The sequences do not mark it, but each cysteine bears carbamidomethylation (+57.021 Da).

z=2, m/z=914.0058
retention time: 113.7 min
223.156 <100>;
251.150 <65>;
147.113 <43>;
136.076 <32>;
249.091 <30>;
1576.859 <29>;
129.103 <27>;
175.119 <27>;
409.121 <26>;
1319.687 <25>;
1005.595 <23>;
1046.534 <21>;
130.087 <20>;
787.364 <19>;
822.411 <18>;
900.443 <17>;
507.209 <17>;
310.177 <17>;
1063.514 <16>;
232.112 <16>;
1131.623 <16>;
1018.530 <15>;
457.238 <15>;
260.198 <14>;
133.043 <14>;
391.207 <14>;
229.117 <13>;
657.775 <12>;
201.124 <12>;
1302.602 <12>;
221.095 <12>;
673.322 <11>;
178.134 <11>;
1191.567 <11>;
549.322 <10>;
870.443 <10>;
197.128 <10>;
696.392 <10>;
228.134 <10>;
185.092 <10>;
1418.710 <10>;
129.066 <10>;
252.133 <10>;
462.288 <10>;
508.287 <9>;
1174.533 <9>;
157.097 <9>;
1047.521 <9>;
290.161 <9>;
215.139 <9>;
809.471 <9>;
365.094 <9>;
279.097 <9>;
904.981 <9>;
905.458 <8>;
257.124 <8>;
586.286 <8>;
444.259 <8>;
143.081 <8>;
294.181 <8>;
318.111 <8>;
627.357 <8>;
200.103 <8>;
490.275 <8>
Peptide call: HIGTVGQEPVLFSTTIK
Chance of being right: 99%
Other possibilities: n/a
Modified residues: none
Error: +1.8 ppm
Intensity explained: 47%
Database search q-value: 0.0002
From protein: ABC transmembrane type-1 domain-containing protein (haf-3, O17895)
Protein's organism: Caenorhabditis elegans
Measured neutral mass: 1825.997 Da
Residues the ladder does not order: H1-I2, G3-V5, G6-E8, P9-V10
Peak labels: 129.103: y1-H2O+, 130.087: y1-NH3+, 147.113: y1+, 157.097: int. VG, 197.128: int. PV, 201.124: int. TV, 215.139: int. TI, 223.156: a2+, 251.150: b2+, 260.198: y2+, 290.161: b3-H2O+, 391.207: b4-H2O+, 462.288: y4+, 490.275: b5-H2O+, 508.287: b5+, 549.322: y5+, 696.392: y6+, 809.471: y7+, 822.411: b8+, 1005.595: y9+, 1018.530: b10+, 1131.623: b11+, 1576.859: y15+

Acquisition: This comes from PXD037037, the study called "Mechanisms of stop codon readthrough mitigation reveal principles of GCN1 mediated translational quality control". The study covers Caenorhabditis elegans and Homo sapiens. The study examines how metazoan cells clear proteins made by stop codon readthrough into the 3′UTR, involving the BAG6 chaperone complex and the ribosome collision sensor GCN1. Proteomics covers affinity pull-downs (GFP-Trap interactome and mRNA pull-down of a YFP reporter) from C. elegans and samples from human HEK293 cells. The protein sample was treated with trypsin for digestion. Fragmentation by HCD; spectra measured on Q Exactive HF.